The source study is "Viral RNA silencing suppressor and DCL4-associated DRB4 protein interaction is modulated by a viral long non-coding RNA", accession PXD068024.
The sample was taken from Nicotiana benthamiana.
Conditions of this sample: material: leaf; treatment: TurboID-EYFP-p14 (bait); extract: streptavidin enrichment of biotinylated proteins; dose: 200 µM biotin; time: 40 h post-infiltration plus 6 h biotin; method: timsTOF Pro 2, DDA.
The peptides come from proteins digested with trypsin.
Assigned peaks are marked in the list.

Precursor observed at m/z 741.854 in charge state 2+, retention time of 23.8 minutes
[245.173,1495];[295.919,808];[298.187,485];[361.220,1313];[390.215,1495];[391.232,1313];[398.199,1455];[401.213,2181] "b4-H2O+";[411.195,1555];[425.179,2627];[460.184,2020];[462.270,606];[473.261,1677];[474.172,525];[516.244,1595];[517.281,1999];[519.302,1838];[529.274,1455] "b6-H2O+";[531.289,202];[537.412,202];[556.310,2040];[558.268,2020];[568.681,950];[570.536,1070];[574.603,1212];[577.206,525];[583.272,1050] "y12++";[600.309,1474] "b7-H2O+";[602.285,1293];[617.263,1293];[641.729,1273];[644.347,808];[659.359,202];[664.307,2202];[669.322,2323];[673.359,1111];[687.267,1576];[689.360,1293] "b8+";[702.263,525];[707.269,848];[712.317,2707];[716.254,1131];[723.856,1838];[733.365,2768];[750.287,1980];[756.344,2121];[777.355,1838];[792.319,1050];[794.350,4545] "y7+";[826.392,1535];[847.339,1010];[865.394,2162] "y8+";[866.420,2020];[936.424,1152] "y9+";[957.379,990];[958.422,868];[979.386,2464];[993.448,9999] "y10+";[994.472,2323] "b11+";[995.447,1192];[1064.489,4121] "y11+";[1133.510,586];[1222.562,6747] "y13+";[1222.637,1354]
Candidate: FLGTAGAASSMMNPK
Est. probability: 99%
Explained intensity: 35% | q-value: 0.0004 | Precursor neutral mass: 1481.693 Da | Stretches of unproven order: F1-L2, S9-M11, M12-K15